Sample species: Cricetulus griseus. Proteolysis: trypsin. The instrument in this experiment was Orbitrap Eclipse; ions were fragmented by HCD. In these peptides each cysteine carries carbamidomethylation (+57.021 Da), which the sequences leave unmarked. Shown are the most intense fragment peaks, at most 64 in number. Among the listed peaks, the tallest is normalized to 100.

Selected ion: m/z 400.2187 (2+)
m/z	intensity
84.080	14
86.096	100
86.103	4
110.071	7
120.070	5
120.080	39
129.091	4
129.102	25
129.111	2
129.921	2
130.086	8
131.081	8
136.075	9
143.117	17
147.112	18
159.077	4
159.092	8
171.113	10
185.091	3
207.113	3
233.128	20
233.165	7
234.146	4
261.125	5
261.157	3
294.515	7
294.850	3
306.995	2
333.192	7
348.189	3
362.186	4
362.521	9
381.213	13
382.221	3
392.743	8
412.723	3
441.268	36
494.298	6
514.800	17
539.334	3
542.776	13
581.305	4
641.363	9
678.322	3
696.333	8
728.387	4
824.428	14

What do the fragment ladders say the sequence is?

Given a precursor m/z of 400.2187 and a charge of 2+, the neutral mass equals 798.423 Da.

y series from the C-terminal end, starting value H2O + H+ (19.018):
y1 147.112: +128.094 = K
y2 234.146: +87.034 = S
y3 381.213: +147.067 = F
y4 494.298: +113.085 = L/I
y5 641.363: +147.065 = F
y6 728.387: +87.024 = S
Remainder from the last y ion to MH+: 71.04 = A

The peptide comes out as ASFIFSK, calculated mass 798.428 Da. Note that the steps do not separate L from I.

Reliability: 99%
Peak annotations:
- 84.080: imm K-NH3
- 86.096: imm L/I
- 120.080: imm F
- 129.102: y1-H2O+
- 130.086: y1-NH3+
- 131.081: a2+
- 147.112: y1+
- 159.077: b2+
- 233.165: internal FI-CO
- 234.146: y2+
- 261.157: internal FI
- 348.189: internal SFI
- 381.213: y3+
- 494.298: y4+
- 641.363: y5+
- 728.387: y6+